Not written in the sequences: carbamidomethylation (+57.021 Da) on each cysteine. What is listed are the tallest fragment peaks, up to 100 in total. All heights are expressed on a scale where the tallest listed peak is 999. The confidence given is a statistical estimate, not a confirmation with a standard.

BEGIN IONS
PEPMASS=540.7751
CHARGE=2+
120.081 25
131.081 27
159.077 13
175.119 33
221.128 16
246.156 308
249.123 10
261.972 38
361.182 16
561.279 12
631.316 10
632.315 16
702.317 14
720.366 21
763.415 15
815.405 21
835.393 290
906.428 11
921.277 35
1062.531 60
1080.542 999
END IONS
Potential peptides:
1. YSRELADAR: good
PTMs: none
Formula: C45H73N15O16
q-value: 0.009
Measured neutral mass: 1079.536 Da
Ions assigned: 1080.542 (precursor), 246.156 (y2), 835.393 (b7), 175.119 (y1), 720.366 (b6), 361.182 (y3), 906.428 (b8), 631.316 (b5-H2O)

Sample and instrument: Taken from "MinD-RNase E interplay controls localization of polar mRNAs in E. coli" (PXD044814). Sample: Escherichia coli. Conditions of this sample: strain: chi1488 (minicell-producing); material: minicells (cell poles); extract: anti-GFP pull-down of MS2-GFP-bound RNA, on-bead tryptic digest. Digestion: trypsin. Acquisition instrument: Q Exactive Plus. The software merged each recognised isotope cluster into one peak at charge 1.